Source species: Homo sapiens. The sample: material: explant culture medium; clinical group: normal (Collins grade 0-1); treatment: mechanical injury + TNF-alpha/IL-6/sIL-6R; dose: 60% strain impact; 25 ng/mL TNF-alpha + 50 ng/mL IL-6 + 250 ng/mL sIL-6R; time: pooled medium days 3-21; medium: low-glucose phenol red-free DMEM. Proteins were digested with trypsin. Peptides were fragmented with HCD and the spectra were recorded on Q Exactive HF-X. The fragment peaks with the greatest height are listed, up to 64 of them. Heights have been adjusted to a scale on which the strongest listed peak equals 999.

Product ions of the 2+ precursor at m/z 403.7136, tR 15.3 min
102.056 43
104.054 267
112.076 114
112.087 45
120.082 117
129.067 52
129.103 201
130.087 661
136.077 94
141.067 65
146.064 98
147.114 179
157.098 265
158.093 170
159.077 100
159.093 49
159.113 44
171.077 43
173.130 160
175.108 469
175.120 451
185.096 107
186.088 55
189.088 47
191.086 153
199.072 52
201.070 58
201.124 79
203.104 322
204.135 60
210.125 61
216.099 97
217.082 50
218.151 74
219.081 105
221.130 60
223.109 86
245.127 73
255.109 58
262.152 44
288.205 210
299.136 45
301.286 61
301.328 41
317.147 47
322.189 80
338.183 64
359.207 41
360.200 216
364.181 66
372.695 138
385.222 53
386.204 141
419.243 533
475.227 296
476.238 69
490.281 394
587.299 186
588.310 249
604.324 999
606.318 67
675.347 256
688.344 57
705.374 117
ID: TTNAPFR
Match confidence: very high, 99%
Mods: none
Elemental formula: C35H55N11O11
Theoretical neutral mass: 805.4083 Da
Error: +5.4 ppm
Bond coverage: 6 of 6
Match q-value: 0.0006
Protein: Leukocyte elastase inhibitor (SERPINB1, P30740)
Taxon: Homo sapiens
Order not fixed by the main ion series: none
Fragment annotation:
imm(R-NH3): 112.087
imm(F): 120.082
y1-NH3: 158.093
a2: 175.108
y1: 175.120
b2-H2O: 185.096
internal-NA: 186.088
b2: 203.104
internal-TN: 216.099
b3-H2O: 299.136
b3: 317.147
y2: 322.189
y3: 419.243
y4: 490.281
y5-NH3: 587.299
y5: 604.324
y6-NH3: 688.344
y6: 705.374